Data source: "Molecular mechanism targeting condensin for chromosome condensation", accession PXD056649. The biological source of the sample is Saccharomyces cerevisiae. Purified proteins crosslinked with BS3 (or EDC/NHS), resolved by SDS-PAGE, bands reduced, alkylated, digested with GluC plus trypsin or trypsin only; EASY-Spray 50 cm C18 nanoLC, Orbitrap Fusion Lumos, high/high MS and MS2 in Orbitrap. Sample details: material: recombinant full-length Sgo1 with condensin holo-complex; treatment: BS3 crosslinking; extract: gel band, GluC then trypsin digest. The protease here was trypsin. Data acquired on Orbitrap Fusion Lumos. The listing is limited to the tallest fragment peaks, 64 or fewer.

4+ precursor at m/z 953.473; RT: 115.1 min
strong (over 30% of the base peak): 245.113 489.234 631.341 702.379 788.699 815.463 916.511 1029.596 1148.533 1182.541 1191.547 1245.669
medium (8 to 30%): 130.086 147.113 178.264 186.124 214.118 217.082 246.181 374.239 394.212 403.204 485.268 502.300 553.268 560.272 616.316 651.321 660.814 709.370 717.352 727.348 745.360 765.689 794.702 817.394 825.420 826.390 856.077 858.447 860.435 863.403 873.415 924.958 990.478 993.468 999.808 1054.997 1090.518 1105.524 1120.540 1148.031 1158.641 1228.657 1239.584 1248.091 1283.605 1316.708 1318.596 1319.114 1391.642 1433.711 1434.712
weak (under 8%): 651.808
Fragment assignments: [(147.113, "y_1 +K"), (246.181, "y_2 +V"), (374.239, "y_3 +Q"), (502.300, "y_4 +Q"), (631.341, "y_5 +E"), (702.379, "y_6 +A"), (815.463, "y_7 +L"), (916.511, "y_8 +T"), (1029.596, "y_9 +L"), (1158.641, "y_10 +E"), (1245.669, "y_11 +S"), (1316.708, "y_12 +A"), (651.321, "b_5"), (863.403, "b_7 +PD"), (1105.524, "b_9 +LE"), (553.268, "b_9++"), (660.814, "b_11++ +SQ"), (1433.711, "b_12 +I"), (717.352, "b_12++"), (860.435, "b_15++ +SKA"), (924.958, "b_16++ +E"), (990.478, "b_17++ +M"), (1054.997, "b_18++ +E"), (1090.518, "b_19++ +A"), (727.348, "b_19+++"), (1148.031, "b_20++ +D"), (765.689, "b_20+++"), (1191.547, "b_21++ +S"), (794.702, "b_21+++"), (1248.091, "b_22++ +L"), (1283.605, "b_23++ +A"), (856.077, "b_23+++"), (1391.642, "b_25++ +SE"), (130.086, "y_1-NH3"), (485.268, "y_4-NH3"), (651.808, "b_11-H2O++"), (1182.541, "b_21-H2O++"), (1239.584, "b_22-NH3++"), (217.082, "int(ES)"), (1148.533, "b_20++ M+1"), (1434.712, "b_12 M+1")]
Top hit: LRDHEPDLESQISKAEMEADSLASELTLAEQQVK, confident, 99%
Elemental formula: C160H264N44O61S
Monoisotopic mass: 3809.8629 Da
Bonds covered: 24 of 33
Precursor neutral mass: 3809.863 Da
Order taken from the database: L1-E5, P6-D7, L8-E9, S10-Q11, S13-A15